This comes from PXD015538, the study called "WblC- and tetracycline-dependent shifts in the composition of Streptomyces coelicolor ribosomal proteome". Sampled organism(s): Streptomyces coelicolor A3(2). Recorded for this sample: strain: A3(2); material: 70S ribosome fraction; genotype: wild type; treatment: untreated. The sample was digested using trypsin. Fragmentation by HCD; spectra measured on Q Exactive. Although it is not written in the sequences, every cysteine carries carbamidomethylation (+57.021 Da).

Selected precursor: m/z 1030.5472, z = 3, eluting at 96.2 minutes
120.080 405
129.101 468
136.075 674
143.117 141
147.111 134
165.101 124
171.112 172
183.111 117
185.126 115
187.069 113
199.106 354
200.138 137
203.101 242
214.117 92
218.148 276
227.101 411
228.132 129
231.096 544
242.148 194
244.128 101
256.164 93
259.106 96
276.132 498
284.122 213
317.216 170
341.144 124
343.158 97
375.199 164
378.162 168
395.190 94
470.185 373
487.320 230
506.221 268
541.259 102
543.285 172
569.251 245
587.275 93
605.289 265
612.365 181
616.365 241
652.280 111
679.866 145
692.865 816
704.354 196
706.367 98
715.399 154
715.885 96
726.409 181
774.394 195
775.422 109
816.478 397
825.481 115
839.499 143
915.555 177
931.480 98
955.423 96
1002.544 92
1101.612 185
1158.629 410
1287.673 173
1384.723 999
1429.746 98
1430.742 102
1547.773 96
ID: TEFQVVNLDKLAALYPEGGEVTVEGLVAK
Certainty: firm
Mods: none | Elemental formula: C140H225N33O45 | Mass error: -4.4 ppm | Matched intensity: 85% | Cleavages seen: 20 of 28 | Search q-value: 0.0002 | Measured neutral mass: 3088.620 Da
Annotated peaks:
120.080  imm. F
129.101  y1-18
136.075  imm. Y
143.117  internal GL-28
147.111  y1
171.112  internal GL
185.126  internal LA
187.069  internal EG
199.106  internal PE-28
200.138  y2-18
203.101  a2
214.117  internal VN
218.148  y2
227.101  internal PE
228.132  internal QV
231.096  b2
244.128  internal DK
256.164  internal LAA
276.132  internal FQ
284.122  internal PEG
317.216  y3
341.144  internal PEGG
343.158  internal NLD
375.199  internal FQV
378.162  b3
470.185  internal PEGGE
487.320  y5
506.221  b4
569.251  internal PEGGEV
587.275  b5-18
605.289  b5
616.365  y6
679.866  b12(2+)
692.865  y14(2+)
704.354  b6
706.367  b13-18(2+)
774.394  y15(2+)
816.478  y8
915.555  y9
931.480  b8
1101.612  y11
1158.629  y12
1287.673  b11
1384.723  y14
1429.746  b13
1430.742  b13 M+1
1547.773  y15